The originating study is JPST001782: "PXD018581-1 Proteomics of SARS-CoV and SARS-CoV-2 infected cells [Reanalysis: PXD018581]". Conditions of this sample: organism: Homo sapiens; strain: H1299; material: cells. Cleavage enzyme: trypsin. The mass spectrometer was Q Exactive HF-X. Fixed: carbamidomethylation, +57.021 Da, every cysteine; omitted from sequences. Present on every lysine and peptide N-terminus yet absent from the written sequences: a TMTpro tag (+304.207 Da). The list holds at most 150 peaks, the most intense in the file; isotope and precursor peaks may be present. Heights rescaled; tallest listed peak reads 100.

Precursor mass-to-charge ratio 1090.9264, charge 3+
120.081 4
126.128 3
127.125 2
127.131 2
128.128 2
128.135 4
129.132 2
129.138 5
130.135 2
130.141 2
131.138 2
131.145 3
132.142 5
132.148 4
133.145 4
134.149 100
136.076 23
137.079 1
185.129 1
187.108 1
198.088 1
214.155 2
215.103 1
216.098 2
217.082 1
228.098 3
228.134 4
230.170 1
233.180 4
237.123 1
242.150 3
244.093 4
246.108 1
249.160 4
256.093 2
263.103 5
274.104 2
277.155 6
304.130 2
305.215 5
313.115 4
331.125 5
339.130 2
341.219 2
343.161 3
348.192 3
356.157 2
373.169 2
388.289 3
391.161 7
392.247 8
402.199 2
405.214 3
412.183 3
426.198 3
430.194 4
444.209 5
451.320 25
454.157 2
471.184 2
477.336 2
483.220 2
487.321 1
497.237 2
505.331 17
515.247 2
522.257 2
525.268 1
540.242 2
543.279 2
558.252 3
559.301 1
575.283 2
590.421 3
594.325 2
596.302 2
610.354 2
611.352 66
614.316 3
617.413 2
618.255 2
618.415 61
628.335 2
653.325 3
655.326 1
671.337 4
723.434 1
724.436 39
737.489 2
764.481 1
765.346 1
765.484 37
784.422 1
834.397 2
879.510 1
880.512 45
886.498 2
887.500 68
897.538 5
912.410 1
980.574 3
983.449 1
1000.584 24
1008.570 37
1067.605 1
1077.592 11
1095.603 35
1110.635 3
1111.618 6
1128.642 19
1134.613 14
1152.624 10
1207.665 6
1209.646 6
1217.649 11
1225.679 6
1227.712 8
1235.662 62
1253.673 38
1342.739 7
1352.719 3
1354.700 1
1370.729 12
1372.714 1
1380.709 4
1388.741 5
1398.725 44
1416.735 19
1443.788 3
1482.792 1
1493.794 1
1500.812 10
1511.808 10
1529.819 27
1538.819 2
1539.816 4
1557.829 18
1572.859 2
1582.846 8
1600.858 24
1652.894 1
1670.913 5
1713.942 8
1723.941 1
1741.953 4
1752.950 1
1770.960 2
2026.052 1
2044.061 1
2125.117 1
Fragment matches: y1 (451.32), y2 (611.35), y3 (724.44), y4 (887.50), y5 (1000.58), y6 (1128.64), y7 (1227.71), y8 (1342.74), y9 (1443.79), y10 (1500.81), y11 (1557.83), y12 (1670.91), y13 (1741.95), b1 (392.25), b2 (505.33), b3 (618.42), b4 (765.48), b5 (880.51), b6 (1008.57), b7 (1095.60), b8 (1152.62), b9 (1253.67), b10 (1416.74), b11 (1529.82), b12 (1600.86), b13 (1713.94), b14 (1770.96), b17 (2044.06), y2-NH3 (594.33), y6-NH3 (1111.62), y10-H2O (1482.79), y11-H2O (1539.82), y12-H2O (1652.89), y13-H2O (1723.94), b2-H2O (487.32), b7-H2O (1077.59), b8-H2O (1134.61), b9-H2O (1235.66), b10-H2O (1398.73), b11-H2O (1511.81), b12-H2O (1582.85), b14-H2O (1752.95), b17-H2O (2026.05), b18-H2O (2125.12), a2 (477.34), a3 (590.42), a4 (737.49), a6 (980.57), a7 (1067.61), a9 (1225.68), a10 (1388.74), a12 (1572.86), internal LA (185.13), internal DV-CO (187.11), internal QS-H2O (198.09), internal QI-CO (214.16), internal DV (215.10), internal QS (216.10), internal TD (217.08), internal SGT-H2O (228.10), internal VQ (228.13), internal QI (242.15), internal DQ (244.09), internal SGT (246.11), internal YL-CO (249.16), internal GTD-H2O (256.09), internal FD (263.10), internal GTD (274.10), internal YL (277.16), internal DQS-H2O (313.12), internal DQS (331.13), internal VQI (341.22), internal DVQ (343.16), internal YLA (348.19), internal FDQ (391.16), internal QIY (405.21), internal TDVQ (444.21), imm. F (120.08), imm. Y (136.08), intact tag (305.22), tag reporter (126.13), tag reporter (127.13), tag reporter (127.13), tag reporter (128.13), tag reporter (128.14), tag reporter (129.13), tag reporter (129.14), tag reporter (130.14), tag reporter (130.14), tag reporter (131.14), tag reporter (131.15), tag reporter (132.14), tag reporter (132.15), tag reporter (133.15), tag reporter (134.15), imm. Y isotope (137.08)
Best candidate: SLIFDQSGTYLALGGTDVQIYICK (0.99)
Modified residues: only the fixed ones
Chemical formula: C136[13C]14H238N30[15N]4O44S
Calculated mass: 3269.7503 Da
Mass error: +2.2 ppm
Explained intensity: 89%
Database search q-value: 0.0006
Order not fixed by the main ion series: none